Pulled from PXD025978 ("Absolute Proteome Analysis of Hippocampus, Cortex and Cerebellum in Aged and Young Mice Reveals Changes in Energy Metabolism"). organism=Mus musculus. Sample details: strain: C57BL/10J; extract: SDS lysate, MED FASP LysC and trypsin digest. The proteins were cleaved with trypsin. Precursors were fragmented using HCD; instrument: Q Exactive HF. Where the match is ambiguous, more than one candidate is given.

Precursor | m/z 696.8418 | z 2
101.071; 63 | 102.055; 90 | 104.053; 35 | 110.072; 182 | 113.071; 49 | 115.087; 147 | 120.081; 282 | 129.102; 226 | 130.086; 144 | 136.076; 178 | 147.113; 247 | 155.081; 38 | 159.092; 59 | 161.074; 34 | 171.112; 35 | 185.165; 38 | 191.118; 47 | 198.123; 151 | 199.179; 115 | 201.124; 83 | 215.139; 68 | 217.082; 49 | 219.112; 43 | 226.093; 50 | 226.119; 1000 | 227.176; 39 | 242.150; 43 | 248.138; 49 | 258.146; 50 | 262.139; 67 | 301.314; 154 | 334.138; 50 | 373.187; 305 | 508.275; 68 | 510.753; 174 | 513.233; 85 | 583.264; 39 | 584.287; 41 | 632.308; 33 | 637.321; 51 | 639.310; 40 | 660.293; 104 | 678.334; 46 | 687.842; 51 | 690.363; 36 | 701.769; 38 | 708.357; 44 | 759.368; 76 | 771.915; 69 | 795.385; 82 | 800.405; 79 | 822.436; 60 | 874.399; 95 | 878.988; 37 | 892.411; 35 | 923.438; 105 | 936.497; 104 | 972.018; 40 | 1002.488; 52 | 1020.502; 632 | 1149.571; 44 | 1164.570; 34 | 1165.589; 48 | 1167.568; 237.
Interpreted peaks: y1 = 147.11, y2 = 262.14, y4 = 508.28, y5 = 637.32, y6 = 708.36, y7 = 795.39, y9 = 923.44, y10 = 1020.50, y10^2 = 510.75, y11 = 1167.57, y11^2 = 584.29, b2 = 226.12, b3 = 373.19, y1-H2O = 129.10, y1-NH3 = 130.09, y10-H2O = 1002.49, y12-H2O^2 = 639.31, a2 = 198.12, precursor-H2O^2 = 687.84, PG internal = 155.08, PGASAE internal = 513.23, immonium Q = 101.07, immonium E = 102.06, immonium F = 120.08
Sequence: PQFPGASAEFVDK (prob. 0.99)
PTMs: none; Elemental formula: C64H93N15O20; Cleavages seen: 9 of 12; Protein's organism: Mus musculus; Observed mass: 1391.669 Da; Residues the ladder does not order: P1-Q2, G5-A6, F10-V11